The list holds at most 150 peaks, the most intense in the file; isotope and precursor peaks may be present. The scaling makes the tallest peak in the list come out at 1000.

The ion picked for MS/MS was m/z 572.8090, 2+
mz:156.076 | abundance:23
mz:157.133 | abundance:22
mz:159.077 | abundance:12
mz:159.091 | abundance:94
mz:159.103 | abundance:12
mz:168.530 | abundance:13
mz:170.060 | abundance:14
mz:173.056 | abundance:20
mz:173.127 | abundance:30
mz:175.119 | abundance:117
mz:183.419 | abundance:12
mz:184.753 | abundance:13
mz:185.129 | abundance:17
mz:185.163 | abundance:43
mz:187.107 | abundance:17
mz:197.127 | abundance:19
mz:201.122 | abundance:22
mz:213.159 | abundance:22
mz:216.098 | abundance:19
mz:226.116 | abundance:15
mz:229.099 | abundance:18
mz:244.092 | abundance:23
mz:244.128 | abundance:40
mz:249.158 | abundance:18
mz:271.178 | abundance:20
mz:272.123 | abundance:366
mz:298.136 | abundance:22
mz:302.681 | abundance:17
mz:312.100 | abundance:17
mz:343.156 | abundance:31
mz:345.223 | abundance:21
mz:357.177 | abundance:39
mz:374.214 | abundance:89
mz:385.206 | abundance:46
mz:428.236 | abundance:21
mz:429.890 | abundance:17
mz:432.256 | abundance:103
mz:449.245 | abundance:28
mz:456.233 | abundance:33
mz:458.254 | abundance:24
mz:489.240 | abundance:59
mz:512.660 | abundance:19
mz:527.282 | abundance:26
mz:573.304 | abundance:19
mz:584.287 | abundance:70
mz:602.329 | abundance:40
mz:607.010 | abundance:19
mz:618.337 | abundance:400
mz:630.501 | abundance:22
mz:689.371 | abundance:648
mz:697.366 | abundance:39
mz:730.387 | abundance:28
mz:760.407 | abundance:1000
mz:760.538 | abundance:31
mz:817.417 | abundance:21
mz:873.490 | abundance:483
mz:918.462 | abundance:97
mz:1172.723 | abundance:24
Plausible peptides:
#1 GDVLAAWSGIR [99%]
PTMs: none; Chemical formula: C51H81N15O15; Source protein: Glycerol-3-phosphate dehydrogenase, mitochondrial (GPD2, P43304)
Ion assignments: 760.407 y7 | 689.371 y6 | 873.490 y8 | 618.337 y5 | 272.123 b3 | 175.119 y1 | 432.256 y4 | 159.091 imm(W) | 385.206 b4 | 185.163 internal VL-28 | 244.128 a3 | 527.282 b6 | 213.159 internal VL | 157.133 internal LA-28 | 345.223 y3 | 271.178 y2-17 | 173.056 b2 | 185.129 internal LA

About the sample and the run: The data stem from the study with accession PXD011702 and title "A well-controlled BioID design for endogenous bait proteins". Origin (species): Homo sapiens. The study develops a BioID proximity-labelling design for endogenous p53 in which a T2A-BirA* module is knocked into the TP53 locus and a base editor converts T2A cleavage into a p53-BirA* fusion, giving isogenic control and bait populations. Endogenous-design samples are compared with forced overexpression of p53-BirA* and parental controls by label-free quantification after doxorubicin treatment, in biological triplicate. Experimental condition: strain: HCT116; material: cells; treatment: doxorubicin and biotin; dose: doxorubicin 1 µM; biotin 50 µM; time: 24 h; medium: McCoy's 5A with dialyzed FBS; extract: streptavidin enrichment of biotinylated proteins. Digestion protease: trypsin. The instrument in this experiment was Q Exactive. Peaks come from MaxQuant's processed lists, in which most multiply charged fragments are given as 1+.